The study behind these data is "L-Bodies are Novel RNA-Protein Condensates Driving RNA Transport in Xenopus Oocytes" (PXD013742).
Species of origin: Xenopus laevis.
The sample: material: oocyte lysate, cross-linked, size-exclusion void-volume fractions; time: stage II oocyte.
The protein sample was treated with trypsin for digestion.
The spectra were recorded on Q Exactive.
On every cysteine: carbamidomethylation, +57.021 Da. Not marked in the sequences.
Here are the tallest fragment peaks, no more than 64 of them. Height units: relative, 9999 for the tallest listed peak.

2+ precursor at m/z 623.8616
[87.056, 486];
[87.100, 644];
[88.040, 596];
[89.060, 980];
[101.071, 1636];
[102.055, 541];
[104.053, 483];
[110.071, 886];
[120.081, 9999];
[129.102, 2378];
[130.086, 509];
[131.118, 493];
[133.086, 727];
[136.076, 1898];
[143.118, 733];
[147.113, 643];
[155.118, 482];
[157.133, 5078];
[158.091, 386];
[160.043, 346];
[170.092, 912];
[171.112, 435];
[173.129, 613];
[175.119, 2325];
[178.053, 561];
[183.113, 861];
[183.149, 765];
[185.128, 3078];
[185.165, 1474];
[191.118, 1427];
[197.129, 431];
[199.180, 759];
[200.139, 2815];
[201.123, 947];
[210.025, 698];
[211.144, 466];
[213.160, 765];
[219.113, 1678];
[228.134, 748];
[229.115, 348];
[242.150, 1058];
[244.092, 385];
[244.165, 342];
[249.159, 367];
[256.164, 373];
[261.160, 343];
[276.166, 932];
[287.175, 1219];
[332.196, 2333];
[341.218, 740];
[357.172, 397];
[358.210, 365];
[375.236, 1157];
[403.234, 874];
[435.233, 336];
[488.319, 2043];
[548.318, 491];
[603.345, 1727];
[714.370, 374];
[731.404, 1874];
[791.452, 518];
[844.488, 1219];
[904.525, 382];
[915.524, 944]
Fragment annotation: 175.12 y1 +R, 276.17 y2 +T, 375.24 y3 +V, 488.32 y4 +I, 603.35 y5 +D, 731.40 y6 +Q, 844.49 y7 +L, 915.52 y8 +A, 185.13 b2 +AL, 332.20 b3 +F, 403.23 b4 +A, 158.09 y1-NH3, 358.21 y3-NH3, 714.37 y6-NH3, 157.13 a2, 173.13 internal VT-CO, 183.11 internal VT-H2O, 185.17 internal IV-CO, 191.12 internal FA-CO, 201.12 internal VT, 213.16 internal IV, 219.11 internal FA, 242.15 internal LQ, 244.09 internal QD, 261.16 internal LF, 88.04 Imm-D, 101.07 Imm-Q, 120.08 Imm-F
Assignment: ALFALQDIVTR
Probability correct: 0.99
Modifications: none; Elemental formula: C57H95N15O16; Error: +0.4 ppm; Matched intensity: 64%; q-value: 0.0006; Observed mass: 1245.709 Da; Order taken from the database: A1-L2